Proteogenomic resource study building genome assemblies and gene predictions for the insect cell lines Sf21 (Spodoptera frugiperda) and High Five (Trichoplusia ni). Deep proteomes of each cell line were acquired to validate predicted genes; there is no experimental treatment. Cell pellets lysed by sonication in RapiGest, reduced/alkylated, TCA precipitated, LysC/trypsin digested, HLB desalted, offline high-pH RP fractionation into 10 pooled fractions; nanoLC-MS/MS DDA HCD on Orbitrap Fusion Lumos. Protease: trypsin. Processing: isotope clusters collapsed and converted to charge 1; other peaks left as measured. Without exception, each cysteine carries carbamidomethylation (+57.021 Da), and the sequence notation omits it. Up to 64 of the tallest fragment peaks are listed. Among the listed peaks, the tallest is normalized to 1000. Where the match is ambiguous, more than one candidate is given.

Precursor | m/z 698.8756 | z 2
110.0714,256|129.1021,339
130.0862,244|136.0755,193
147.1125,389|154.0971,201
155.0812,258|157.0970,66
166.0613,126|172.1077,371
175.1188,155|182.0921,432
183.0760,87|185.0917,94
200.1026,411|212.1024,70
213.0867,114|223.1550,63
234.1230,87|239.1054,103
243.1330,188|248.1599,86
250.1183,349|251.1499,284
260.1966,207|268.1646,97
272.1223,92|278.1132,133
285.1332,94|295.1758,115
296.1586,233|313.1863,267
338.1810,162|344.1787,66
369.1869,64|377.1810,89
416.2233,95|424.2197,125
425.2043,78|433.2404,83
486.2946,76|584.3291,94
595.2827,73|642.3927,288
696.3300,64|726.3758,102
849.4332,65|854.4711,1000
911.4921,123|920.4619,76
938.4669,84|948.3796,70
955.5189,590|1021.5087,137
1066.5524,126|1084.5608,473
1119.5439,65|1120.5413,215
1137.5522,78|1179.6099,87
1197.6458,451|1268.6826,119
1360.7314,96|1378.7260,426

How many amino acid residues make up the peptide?
Its length is 12 residues.

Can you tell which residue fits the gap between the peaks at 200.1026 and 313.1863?
Peak-to-peak difference 113.0837; matches leucine or isoleucine (L/I), residue mass 113.0841.

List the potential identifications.
1. QALETPDRPEIK (99%)

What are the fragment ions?
854.4711 = y7, 955.5189 = y8, 1084.5608 = y9, 1197.6458 = y10, 182.0921 = b2-H2O, 200.1026 = b2, 147.1125 = y1, 172.1077 = a2, 129.1021 = y1-H2O, 642.3927 = y5, 313.1863 = b3, 130.0862 = y1-NH3, 296.1586 = b3-NH3, 260.1966 = y2, 243.1330 = internal-LE, 1066.5524 = y9-H2O, 424.2197 = b4-H2O, 1268.6826 = y11, 295.1758 = b3-H2O, 213.0867 = internal-PD, 185.0917 = internal-PD-CO, 183.0760 = b2-NH3, 1137.5522 = b10, 425.2043 = b4-NH3, 486.2946 = y4, 595.2827 = internal-PDRPE, 344.1787 = internal-LET, 1119.5439 = b10-H2O, 369.1869 = internal-PDR

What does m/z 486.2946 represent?
The peak at m/z 486.2946 is y4: the last 4 residues (PEIK), charge 1+.